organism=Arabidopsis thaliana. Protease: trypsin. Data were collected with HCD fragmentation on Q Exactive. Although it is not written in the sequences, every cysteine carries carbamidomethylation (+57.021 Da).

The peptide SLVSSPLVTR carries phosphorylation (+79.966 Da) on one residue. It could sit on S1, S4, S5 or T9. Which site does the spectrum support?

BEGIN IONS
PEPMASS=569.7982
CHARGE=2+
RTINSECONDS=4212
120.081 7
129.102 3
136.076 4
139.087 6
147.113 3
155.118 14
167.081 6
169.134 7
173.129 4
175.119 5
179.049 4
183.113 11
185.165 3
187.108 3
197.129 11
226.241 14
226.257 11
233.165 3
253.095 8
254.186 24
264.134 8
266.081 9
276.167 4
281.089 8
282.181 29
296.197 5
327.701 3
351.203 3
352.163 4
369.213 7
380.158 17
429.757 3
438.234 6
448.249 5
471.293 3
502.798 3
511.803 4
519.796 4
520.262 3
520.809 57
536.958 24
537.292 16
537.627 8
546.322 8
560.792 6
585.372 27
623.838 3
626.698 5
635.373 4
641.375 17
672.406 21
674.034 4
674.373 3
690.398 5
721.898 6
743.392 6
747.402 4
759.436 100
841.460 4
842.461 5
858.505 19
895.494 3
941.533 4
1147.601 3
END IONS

Agreement with b3 at 380.158, y7 at 759.436 and y8 at 858.505 is found for S1 but not for S4. Fits S1, not S5: y6 at 672.406, y7 at 759.436 and y8 at 858.505. y5 at 585.372, y6 at 672.406 and y7 at 759.436 can be matched with the modification on S1, but not with it on T9. Site: S1. Peptide: S[Phospho]LVSSPLVTR.

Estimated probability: 99%
Assigned peaks:
175.119	y1
276.167	y2
585.372	y5
672.406	y6
759.436	y7
858.505	y8
429.757	y8(2+)
281.089	b2
380.158	b3
471.293	y4-17
327.701	y6-18(2+)
183.113	b2-98
282.181	b3-98
369.213	b4-98
253.095	a2
352.163	a3
520.809	p-98(2+)
560.792	p-18(2+)
187.108	int. VS